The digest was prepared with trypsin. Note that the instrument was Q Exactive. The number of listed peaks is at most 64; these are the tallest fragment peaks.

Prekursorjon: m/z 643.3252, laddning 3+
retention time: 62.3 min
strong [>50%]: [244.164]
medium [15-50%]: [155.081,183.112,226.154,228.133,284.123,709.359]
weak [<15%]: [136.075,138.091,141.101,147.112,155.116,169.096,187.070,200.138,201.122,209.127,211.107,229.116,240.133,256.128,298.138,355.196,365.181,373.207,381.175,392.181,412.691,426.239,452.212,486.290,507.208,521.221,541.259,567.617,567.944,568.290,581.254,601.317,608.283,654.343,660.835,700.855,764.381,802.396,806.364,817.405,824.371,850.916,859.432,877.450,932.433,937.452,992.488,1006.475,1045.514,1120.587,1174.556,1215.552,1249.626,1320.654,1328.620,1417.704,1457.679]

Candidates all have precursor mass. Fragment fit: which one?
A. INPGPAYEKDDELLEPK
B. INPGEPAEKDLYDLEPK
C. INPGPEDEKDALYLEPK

Select B (INPGEPAEKDLYDLEPK). Matched fragment ions of the b and y series: 7 for A, 16 for B and 9 for C.

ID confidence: 0.99
Interpreted peaks:
* 147.112 = y1
* 244.164 = y2
* 373.207 = y3
* 486.290 = y4
* 601.317 = y5
* 764.381 = y6
* 992.488 = y8
* 1120.587 = y9
* 1249.626 = y10
* 1320.654 = y11
* 660.835 = y11^2+
* 1417.704 = y12
* 709.359 = y12^2+
* 802.396 = y14^2+
* 850.916 = y15^2+
* 567.617 = y15^3+
* 228.133 = b2
* 226.154 = y2-H2O
* 355.196 = y3-H2O
* 700.855 = y12-NH3^2+
* 211.107 = b2-NH3
* 365.181 = b4-NH3
* 200.138 = a2
* 141.101 = PA-CO internal
* 155.081 = PG internal
* 169.096 = PA internal
* 187.070 = GE internal
* 201.122 = DL-CO internal
* 229.116 = DL internal
* 284.123 = PGE internal
* 298.138 = EPA internal
* 381.175 = PGEP internal
* 392.181 = DLY internal
* 452.212 = PGEPA internal
* 507.208 = DLYD internal
* 521.221 = YDLE internal
* 541.259 = PAEKD internal
* 581.254 = PGEPAE internal
* 654.343 = PAEKDL internal
* 136.075 = Imm-Y